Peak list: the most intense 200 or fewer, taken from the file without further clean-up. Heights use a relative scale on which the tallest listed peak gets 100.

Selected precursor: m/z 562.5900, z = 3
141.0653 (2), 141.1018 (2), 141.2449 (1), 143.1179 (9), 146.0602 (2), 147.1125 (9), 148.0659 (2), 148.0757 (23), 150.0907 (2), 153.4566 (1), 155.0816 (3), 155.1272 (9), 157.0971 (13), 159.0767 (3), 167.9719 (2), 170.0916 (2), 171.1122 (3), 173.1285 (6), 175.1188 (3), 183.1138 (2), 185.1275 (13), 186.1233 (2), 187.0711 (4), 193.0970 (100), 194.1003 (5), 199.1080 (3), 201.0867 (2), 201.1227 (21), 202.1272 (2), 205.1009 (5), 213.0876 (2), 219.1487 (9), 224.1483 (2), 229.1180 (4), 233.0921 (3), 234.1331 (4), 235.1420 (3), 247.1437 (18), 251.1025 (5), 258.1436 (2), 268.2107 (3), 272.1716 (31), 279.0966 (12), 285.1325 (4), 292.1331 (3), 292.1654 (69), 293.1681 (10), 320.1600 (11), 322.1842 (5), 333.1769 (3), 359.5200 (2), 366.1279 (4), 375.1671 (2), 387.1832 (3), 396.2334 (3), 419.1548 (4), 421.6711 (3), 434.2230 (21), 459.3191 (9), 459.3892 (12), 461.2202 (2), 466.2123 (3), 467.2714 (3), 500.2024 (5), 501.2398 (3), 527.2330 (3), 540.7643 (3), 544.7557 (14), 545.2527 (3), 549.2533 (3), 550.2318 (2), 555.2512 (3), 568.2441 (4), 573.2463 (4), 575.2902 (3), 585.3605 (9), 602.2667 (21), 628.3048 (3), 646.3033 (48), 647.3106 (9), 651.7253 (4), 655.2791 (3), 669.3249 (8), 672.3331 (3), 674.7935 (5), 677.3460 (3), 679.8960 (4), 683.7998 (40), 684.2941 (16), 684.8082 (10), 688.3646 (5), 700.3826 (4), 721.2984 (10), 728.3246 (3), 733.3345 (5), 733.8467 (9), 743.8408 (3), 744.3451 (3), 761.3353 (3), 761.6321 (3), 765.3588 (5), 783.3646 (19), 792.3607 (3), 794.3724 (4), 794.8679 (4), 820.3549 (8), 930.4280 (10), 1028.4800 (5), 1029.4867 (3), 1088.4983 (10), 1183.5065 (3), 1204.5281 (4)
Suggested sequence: [Carbamyl]-YIYDSAFHPDTGEK
Reliability: 90%
Alternative assignments: n/a
Mass error: +6.7 ppm | Explained intensity: 36% | From protein: Sideroflexin-1 (SFXN1, Q9H9B4) | Neutral mass: 1684.748 Da | Order not shown by the fragments: Y1-I2, G12-E13
Fragment annotation: y1+ at 147.1125 | y3+ at 333.1769 | y4+ at 434.2230 | y5+ at 549.2533 | y6+ at 646.3033 | y7+ at 783.3646 | y8+ at 930.4280 | y9++ at 501.2398 | y10+ at 1088.4983 | y10++ at 544.7557 | y11++ at 602.2667 | y12++ at 683.7998 | b2+ at 320.1600 | y2-H2O+ at 258.1436 | y7-H2O+ at 765.3588 | y12-H2O++ at 674.7935 | a2+ at 292.1654 | internal-YDS at 366.1279 | a2+ 13C at 293.1681 | y10++ 13C at 545.2527 | y6+ 13C at 647.3106

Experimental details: The sample derives from Homo sapiens. Sample conditions: strain: U2OS; material: whole cell lysate; method: SILAC (light vs heavy arginine), Q Exactive Top10 DDA. Enzyme used for proteolysis: trypsin. Fragmentation = HCD.